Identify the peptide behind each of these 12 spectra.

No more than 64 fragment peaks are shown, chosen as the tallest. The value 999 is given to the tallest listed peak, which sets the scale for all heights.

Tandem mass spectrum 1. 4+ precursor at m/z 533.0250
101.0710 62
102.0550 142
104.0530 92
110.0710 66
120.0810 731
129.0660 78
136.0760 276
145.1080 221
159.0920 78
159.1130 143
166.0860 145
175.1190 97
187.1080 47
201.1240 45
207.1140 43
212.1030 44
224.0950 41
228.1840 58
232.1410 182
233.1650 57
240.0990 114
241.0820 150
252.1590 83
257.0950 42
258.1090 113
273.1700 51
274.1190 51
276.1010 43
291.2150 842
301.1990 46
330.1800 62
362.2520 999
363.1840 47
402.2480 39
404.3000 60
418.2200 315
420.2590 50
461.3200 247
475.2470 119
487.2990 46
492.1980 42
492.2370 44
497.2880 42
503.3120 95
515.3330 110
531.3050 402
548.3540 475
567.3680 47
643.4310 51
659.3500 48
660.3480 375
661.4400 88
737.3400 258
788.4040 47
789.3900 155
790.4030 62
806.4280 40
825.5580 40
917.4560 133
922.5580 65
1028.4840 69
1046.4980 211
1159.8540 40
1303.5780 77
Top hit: (+144.10)-SWIEEQEMGSFLSVAK(+144.10) - 99%
Annotated peaks: 291.2150: y1 | 362.2520: y2 | 461.3200: y3 | 548.3540: y4 | 661.4400: y5 | 232.1410: b1 | 418.2200: b2 | 531.3050: b3 | 660.3480: b4 | 789.3900: b5 | 917.4560: b6 | 1046.4980: b7 | 643.4310: y5-H2O | 1028.4840: b7-H2O | 1303.5780: b10-H2O | 503.3120: a3 | 159.1130: internal SV-CO | 187.1080: internal SV | 201.1240: internal LS | 240.0990: internal EQ-H2O | 258.1090: internal EQ | 276.1010: internal MGS | 101.0710: Imm-Q | 102.0550: Imm-E | 104.0530: Imm-M | 120.0810: Imm-F | 159.0920: Imm-W | 145.1080: tag ion

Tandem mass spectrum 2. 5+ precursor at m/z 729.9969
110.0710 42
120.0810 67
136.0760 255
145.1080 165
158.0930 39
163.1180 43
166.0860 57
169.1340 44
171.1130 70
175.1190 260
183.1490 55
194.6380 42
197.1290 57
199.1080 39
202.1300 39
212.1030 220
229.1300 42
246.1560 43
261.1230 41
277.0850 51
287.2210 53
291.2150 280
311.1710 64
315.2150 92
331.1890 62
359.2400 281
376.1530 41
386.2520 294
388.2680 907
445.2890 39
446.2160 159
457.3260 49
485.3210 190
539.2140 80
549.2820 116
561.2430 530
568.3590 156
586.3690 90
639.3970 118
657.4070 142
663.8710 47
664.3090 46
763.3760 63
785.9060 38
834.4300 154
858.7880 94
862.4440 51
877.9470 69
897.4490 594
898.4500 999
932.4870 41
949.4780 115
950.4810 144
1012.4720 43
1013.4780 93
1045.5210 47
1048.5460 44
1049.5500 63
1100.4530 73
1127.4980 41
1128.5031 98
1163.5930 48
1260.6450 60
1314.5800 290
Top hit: (+144.10)-GIAVTAYSPLGSPDRPYAK(+144.10)PEDPVVM(+15.99)EIPK(+144.10) - 90%
Annotated peaks: 291.2150: y1 | 388.2680: y2 | 194.6380: y2²⁺ | 202.1300: b1 | 315.2150: b2 | 386.2520: b3 | 485.3210: b4 | 586.3690: b5 | 657.4070: b6 | 858.7880: b22³⁺ | 568.3590: b5-H2O | 639.3970: b6-H2O | 287.2210: a2 | 457.3260: a4 | 376.1530: internal VM(+15.99)E | 136.0760: Imm-Y | 145.1080: tag ion

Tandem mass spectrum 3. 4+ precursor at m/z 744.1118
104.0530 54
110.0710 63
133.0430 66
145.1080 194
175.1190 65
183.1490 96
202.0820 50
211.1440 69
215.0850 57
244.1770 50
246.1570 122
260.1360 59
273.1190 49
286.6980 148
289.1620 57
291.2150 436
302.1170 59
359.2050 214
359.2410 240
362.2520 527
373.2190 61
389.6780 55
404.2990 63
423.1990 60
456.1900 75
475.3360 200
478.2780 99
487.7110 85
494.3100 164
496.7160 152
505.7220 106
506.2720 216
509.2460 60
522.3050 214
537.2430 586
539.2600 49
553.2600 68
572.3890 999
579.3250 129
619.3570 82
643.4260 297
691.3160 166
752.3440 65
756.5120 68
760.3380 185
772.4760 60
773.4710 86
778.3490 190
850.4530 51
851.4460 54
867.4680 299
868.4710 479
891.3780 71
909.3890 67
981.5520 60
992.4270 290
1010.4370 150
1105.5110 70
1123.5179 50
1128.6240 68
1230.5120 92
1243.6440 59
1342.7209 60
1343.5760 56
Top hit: (+144.10)-DYNPGSMTIVSNASC(+57.02)TTNC(+57.02)LAPLAK(+144.10) - 99%
Annotated peaks: 291.2150: y1 | 362.2520: y2 | 475.3360: y3 | 572.3890: y4 | 286.6980: y4²⁺ | 643.4260: y5 | 756.5120: y6 | 260.1360: b1 | 423.1990: b2 | 537.2430: b3 | 691.3160: b5 | 778.3490: b6 | 909.3890: b7 | 1010.4370: b8 | 1123.5179: b9 | 760.3380: b6-H2O | 891.3780: b7-H2O | 992.4270: b8-H2O | 1105.5110: b9-H2O | 509.2460: a3 | 183.1490: internal PL-CO | 202.0820: internal SN | 211.1440: internal PL | 273.1190: internal SNA | 104.0530: Imm-M | 133.0430: Imm-C(cam) | 145.1080: tag ion

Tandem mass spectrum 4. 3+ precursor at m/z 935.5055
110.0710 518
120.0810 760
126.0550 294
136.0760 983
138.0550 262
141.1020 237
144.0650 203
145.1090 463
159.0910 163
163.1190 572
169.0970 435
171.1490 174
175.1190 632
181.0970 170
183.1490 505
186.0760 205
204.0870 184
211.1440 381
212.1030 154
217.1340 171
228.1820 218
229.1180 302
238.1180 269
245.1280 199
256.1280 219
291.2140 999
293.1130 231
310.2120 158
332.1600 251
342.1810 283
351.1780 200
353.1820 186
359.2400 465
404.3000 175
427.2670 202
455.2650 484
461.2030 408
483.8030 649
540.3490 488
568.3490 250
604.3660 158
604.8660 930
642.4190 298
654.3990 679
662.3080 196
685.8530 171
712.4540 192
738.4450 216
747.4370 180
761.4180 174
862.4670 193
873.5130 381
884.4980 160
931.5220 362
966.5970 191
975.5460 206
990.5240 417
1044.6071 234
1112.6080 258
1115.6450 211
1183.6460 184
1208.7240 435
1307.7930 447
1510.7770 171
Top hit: (+144.10)-K(+144.10)GPAPLNLEVPAYEFTSDDVVVVG - 90%
Annotated peaks: 642.4190: b4 | 966.5970: b7 | 483.8030: b7²⁺ | 540.3490: b8²⁺ | 1208.7240: b9 | 604.8660: b9²⁺ | 1307.7930: b10 | 654.3990: b10²⁺ | 738.4450: b12²⁺ | 884.4980: b14²⁺ | 332.1600: internal PAY | 461.2030: internal PAYE | 120.0810: Imm-F | 136.0760: Imm-Y | 145.1090: tag ion

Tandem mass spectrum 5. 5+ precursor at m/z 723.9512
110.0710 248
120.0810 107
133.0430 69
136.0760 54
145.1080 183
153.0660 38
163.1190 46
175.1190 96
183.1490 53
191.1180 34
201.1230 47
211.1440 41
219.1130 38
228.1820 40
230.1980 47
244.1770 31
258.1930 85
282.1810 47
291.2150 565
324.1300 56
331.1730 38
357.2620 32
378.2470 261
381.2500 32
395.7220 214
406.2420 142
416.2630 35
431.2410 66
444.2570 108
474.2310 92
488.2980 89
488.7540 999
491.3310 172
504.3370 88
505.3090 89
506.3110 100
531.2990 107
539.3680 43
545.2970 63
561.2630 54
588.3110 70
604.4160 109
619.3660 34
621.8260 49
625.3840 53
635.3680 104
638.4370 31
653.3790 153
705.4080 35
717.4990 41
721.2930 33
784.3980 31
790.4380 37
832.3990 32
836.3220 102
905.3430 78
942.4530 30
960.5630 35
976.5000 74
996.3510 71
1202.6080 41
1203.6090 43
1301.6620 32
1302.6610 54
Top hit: (+144.10)-EAESC(+57.02)DC(+57.02)LQGFQLTHSLGGGTGSGM(+15.99)GTLLISK(+144.10) - 90%
Annotated peaks: 291.2150: y1 | 378.2470: y2 | 491.3310: y3 | 604.4160: y4 | 717.4990: y5 | 474.2310: b3 | 561.2630: b4 | 721.2930: b5 | 836.3220: b6 | 996.3510: b7 | 110.0710: Imm-H | 120.0810: Imm-F | 133.0430: Imm-C(cam) | 145.1080: tag ion

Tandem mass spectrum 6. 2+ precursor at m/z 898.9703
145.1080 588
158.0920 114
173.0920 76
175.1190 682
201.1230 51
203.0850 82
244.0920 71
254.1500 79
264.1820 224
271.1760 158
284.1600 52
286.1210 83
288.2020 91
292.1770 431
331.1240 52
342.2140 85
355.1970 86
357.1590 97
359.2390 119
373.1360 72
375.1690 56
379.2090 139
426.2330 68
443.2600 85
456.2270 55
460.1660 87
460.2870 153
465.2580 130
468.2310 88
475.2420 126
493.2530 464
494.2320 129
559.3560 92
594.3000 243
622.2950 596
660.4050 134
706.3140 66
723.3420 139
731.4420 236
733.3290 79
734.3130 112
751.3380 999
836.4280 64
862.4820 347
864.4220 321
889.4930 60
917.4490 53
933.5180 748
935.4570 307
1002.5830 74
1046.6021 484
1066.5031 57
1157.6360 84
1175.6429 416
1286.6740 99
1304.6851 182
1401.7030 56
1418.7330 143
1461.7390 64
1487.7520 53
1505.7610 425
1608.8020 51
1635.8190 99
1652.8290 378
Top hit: (+144.10)-FSNEEIAMATVTALR - 99%
Annotated peaks: 175.1190: y1 | 288.2020: y2 | 359.2390: y3 | 460.2870: y4 | 559.3560: y5 | 660.4050: y6 | 731.4420: y7 | 862.4820: y8 | 933.5180: y9 | 1046.6021: y10 | 1175.6429: y11 | 1304.6851: y12 | 1418.7330: y13 | 1505.7610: y14 | 292.1770: b1 | 379.2090: b2 | 493.2530: b3 | 622.2950: b4 | 751.3380: b5 | 864.4220: b6 | 935.4570: b7 | 1066.5031: b8 | 158.0920: y1-NH3 | 271.1760: y2-NH3 | 342.2140: y3-NH3 | 443.2600: y4-NH3 | 1157.6360: y11-H2O | 1286.6740: y12-H2O | 1401.7030: y13-NH3 | 1487.7520: y14-H2O | 475.2420: b3-H2O | 733.3290: b5-H2O | 734.3130: b5-NH3 | 917.4490: b7-H2O | 264.1820: a1 | 465.2580: a3 | 594.3000: a4 | 723.3420: a5 | 836.4280: a6 | 173.0920: internal AT | 201.1230: internal TV | 203.0850: internal AM | 244.0920: internal NE | 331.1240: internal SNE | 373.1360: internal NEE | 375.1690: internal AMAT | 460.1660: internal SNEE | 145.1080: tag ion

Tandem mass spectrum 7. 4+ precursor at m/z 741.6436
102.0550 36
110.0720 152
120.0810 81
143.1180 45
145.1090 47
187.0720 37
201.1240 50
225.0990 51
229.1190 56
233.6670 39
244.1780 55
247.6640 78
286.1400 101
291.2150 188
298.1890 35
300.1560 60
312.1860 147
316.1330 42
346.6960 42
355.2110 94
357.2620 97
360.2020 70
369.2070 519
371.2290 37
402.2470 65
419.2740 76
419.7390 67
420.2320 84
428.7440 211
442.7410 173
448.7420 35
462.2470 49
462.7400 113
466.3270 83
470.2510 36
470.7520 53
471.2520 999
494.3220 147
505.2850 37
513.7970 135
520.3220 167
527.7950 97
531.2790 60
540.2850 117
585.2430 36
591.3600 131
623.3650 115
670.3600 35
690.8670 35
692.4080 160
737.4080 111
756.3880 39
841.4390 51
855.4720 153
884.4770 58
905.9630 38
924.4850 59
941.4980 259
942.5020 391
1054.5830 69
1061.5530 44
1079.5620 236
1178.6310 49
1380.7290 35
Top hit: (+144.10)-VIHENFGIVEGLMTTVHSYTATQK(+144.10) - 99%
Annotated peaks: 291.2150: y1 | 419.2740: y2 | 520.3220: y3 | 591.3600: y4 | 692.4080: y5 | 855.4720: y6 | 942.5020: y7 | 1079.5620: y8 | 540.2850: y8²⁺ | 1178.6310: y9 | 1380.7290: y11 | 690.8670: y11²⁺ | 756.3880: y12²⁺ | 841.4390: y14²⁺ | 905.9630: y15²⁺ | 244.1780: b1 | 357.2620: b2 | 494.3220: b3 | 247.6640: b3²⁺ | 623.3650: b4 | 312.1860: b4²⁺ | 737.4080: b5 | 369.2070: b5²⁺ | 884.4770: b6 | 442.7410: b6²⁺ | 941.4980: b7 | 471.2520: b7²⁺ | 1054.5830: b8 | 527.7950: b8²⁺ | 670.3600: b11²⁺ | 402.2470: y2-NH3 | 1061.5530: y8-H2O | 531.2790: y8-H2O²⁺ | 360.2020: b5-H2O²⁺ | 462.2470: b7-H2O²⁺ | 462.7400: b7-NH3²⁺ | 466.3270: a3 | 187.0720: internal EG | 201.1240: internal TV | 225.0990: internal HS | 229.1190: internal VE | 286.1400: internal VEG | 300.1560: internal EGL | 102.0550: Imm-E | 110.0720: Imm-H | 120.0810: Imm-F | 145.1090: tag ion

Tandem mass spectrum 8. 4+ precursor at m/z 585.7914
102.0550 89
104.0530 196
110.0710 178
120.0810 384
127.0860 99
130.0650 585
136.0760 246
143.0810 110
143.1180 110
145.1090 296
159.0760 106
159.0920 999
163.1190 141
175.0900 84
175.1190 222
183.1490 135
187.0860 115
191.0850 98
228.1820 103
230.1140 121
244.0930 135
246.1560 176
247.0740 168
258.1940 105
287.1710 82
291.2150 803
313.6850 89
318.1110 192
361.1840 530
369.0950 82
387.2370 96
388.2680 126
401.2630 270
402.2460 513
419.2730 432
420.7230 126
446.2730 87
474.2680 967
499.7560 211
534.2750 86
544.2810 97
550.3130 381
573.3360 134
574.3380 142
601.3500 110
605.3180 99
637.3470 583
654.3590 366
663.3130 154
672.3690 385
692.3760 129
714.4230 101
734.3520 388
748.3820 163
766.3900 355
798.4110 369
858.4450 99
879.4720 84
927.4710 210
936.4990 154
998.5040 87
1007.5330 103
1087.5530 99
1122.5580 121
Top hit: (+144.10)-TDLPTWSAAMDAGLESMQK(+144.10) - 99%
Annotated peaks: 291.2150: y1 | 419.2730: y2 | 550.3130: y3 | 637.3470: y4 | 766.3900: y5 | 879.4720: y6 | 936.4990: y7 | 1007.5330: y8 | 1122.5580: y9 | 246.1560: b1 | 361.1840: b2 | 474.2680: b3 | 672.3690: b5 | 858.4450: b6 | 1087.5530: b9 | 401.2630: y2-H2O | 402.2460: y2-NH3 | 748.3820: y5-H2O | 654.3590: b5-H2O | 927.4710: b7-H2O | 998.5040: b8-H2O | 446.2730: a3 | 143.0810: internal AA | 159.0760: internal SA | 230.1140: internal SAA | 244.0930: internal DAG | 247.0740: internal MD | 318.1110: internal AMD | 102.0550: Imm-E | 104.0530: Imm-M | 159.0920: Imm-W | 145.1090: tag ion

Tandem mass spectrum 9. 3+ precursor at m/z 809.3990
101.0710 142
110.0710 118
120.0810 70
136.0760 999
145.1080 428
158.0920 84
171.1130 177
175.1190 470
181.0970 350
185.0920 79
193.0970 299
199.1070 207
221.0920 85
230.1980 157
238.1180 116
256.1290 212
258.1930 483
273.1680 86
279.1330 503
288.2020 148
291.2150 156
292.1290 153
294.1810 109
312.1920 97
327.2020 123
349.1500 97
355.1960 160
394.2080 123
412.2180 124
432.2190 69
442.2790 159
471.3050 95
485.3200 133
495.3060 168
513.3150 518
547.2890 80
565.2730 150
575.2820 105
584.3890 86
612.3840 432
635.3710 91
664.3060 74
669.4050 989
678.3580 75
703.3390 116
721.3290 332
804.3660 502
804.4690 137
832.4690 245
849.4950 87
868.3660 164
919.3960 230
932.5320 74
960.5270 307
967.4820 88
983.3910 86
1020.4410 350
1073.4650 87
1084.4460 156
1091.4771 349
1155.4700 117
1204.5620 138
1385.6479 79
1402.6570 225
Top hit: (+144.10)-IPSAVGYQPTLATDM(+15.99)GTMQER - 98%
Annotated peaks: 175.1190: y1 | 432.2190: y3 | 664.3060: y5 | 721.3290: y6 | 868.3660: y7 | 983.3910: y8 | 1084.4460: y9 | 1155.4700: y10 | 258.1930: b1 | 442.2790: b3 | 513.3150: b4 | 612.3840: b5 | 669.4050: b6 | 832.4690: b7 | 960.5270: b8 | 158.0920: y1-NH3 | 804.3660: y7-CH4SO | 919.3960: y8-CH4SO | 1020.4410: y9-CH4SO | 1091.4771: y10-CH4SO | 1204.5620: y11-CH4SO | 1402.6570: y13-CH4SO | 495.3060: b4-H2O | 230.1980: a1 | 485.3200: a4 | 584.3890: a5 | 804.4690: a7 | 932.5320: a8 | 171.1130: internal AV | 181.0970: internal PT-H2O | 185.0920: internal PS | 193.0970: internal GY-CO | 199.1070: internal PT | 221.0920: internal GY | 238.1180: internal PSA-H2O | 256.1290: internal PSA | 292.1290: internal YQ | 294.1810: internal PTL-H2O | 312.1920: internal PTL | 349.1500: internal GYQ | 355.1960: internal PSAV | 412.2180: internal PSAVG | 575.2820: internal PSAVGY | 101.0710: Imm-Q | 136.0760: Imm-Y | 145.1080: tag ion

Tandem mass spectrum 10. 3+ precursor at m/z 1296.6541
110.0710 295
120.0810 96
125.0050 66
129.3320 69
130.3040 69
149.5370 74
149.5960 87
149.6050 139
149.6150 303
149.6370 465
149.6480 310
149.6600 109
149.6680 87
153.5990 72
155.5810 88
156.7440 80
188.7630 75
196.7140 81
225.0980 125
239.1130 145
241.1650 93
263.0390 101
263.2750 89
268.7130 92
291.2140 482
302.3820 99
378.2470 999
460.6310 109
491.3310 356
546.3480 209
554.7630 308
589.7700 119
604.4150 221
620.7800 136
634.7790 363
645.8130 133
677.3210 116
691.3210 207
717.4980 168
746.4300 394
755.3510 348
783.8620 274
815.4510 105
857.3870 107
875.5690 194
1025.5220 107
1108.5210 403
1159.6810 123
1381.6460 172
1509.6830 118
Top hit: (+144.10)-K(+144.10)EAESC(+57.02)DC(+57.02)LQGFQLTHSLGGGTGSGM(+15.99)GTLLISK(+144.10) - 90%
Annotated peaks: 291.2140: y1 | 378.2470: y2 | 491.3310: y3 | 604.4150: y4 | 717.4980: y5 | 875.5690: y7 | 546.3480: b2 | 746.4300: b4 | 1108.5210: b7 | 554.7630: b7²⁺ | 634.7790: b8²⁺ | 1381.6460: b9 | 691.3210: b9²⁺ | 1509.6830: b10 | 755.3510: b10²⁺ | 783.8620: b11²⁺ | 857.3870: b12²⁺ | 1159.6810: y11-CH4SO | 815.4510: b5-H2O | 225.0980: internal HS | 239.1130: internal TH | 110.0710: Imm-H | 120.0810: Imm-F

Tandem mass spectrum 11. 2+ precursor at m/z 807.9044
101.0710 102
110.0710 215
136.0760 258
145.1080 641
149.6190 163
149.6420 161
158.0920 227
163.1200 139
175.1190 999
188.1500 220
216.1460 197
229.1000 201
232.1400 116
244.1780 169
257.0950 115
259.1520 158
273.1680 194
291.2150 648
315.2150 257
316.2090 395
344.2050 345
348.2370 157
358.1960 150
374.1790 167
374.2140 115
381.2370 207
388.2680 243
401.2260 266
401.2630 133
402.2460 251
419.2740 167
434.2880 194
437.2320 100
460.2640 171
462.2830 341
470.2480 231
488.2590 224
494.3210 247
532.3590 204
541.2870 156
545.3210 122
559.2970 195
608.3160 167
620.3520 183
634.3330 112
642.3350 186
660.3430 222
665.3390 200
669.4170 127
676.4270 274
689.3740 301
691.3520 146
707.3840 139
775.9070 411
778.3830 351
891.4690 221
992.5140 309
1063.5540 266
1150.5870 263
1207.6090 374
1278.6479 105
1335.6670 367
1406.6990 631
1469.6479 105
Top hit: (+144.10)-AGAGSATLSM(+15.99)AYAGAR - 99%
Annotated peaks: 175.1190: y1 | 374.2140: y4 | 608.3160: y6 | 216.1460: b1 | 273.1680: b2 | 344.2050: b3 | 401.2260: b4 | 488.2590: b5 | 559.2970: b6 | 660.3430: b7 | 158.0920: y1-NH3 | 691.3520: y7-CH4SO | 778.3830: y8-CH4SO | 891.4690: y9-CH4SO | 992.5140: y10-CH4SO | 1063.5540: y11-CH4SO | 1150.5870: y12-CH4SO | 1207.6090: y13-CH4SO | 1278.6479: y14-CH4SO | 1335.6670: y15-CH4SO | 470.2480: b5-H2O | 541.2870: b6-H2O | 642.3350: b7-H2O | 188.1500: a1 | 316.2090: a3 | 460.2640: a5 | 775.9070: prec-CH4SO²⁺ | 136.0760: Imm-Y | 145.1080: tag ion

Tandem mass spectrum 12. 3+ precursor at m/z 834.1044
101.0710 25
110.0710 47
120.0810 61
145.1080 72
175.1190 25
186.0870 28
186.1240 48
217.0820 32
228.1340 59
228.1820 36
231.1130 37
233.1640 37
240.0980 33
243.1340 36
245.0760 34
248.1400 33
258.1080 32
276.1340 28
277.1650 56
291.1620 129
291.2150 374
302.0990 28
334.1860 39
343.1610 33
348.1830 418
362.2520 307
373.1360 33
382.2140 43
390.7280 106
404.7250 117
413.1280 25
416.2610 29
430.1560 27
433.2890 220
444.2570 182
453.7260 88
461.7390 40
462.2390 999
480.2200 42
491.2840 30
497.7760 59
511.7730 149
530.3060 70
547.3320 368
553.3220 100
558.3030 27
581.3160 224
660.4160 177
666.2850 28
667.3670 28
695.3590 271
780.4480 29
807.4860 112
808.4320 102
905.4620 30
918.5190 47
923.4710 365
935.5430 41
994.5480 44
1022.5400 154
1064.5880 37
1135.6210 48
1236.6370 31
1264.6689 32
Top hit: (+144.10)-LGEHNIDVLEGNEQFINAAK(+144.10) with an M+1 precursor - 90%
Annotated peaks: 291.2150: y1 | 362.2520: y2 | 433.2890: y3 | 547.3320: y4 | 660.4160: y5 | 807.4860: y6 | 935.5430: y7 | 1064.5880: y8 | 444.2570: b3 | 581.3160: b4 | 291.1620: b4²⁺ | 695.3590: b5 | 348.1830: b5²⁺ | 404.7250: b6²⁺ | 923.4710: b7 | 462.2390: b7²⁺ | 1022.5400: b8 | 511.7730: b8²⁺ | 1135.6210: b9 | 1264.6689: b10 | 530.3060: y4-NH3 | 918.5190: y7-NH3 | 905.4620: b7-H2O | 453.7260: b7-NH3²⁺ | 416.2610: a3 | 553.3220: a4 | 667.3670: a5 | 994.5480: a8 | 186.0870: internal NA | 228.1340: internal NI | 240.0980: internal EQ-H2O | 243.1340: internal LE | 248.1400: internal QF-CO | 258.1080: internal EQ | 276.1340: internal QF | 343.1610: internal NID | 430.1560: internal EGNE | 480.2200: internal HNID | 101.0710: Imm-Q | 110.0710: Imm-H | 120.0810: Imm-F | 145.1080: tag ion

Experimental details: Sample organism: Mus musculus. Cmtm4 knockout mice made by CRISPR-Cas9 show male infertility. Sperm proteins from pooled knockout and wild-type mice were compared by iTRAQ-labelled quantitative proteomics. Conditions of this sample: material: sperm; itraq mix: Cmtm4 knockout and wild type. Digestion was done with trypsin. Data acquired on Q Exactive.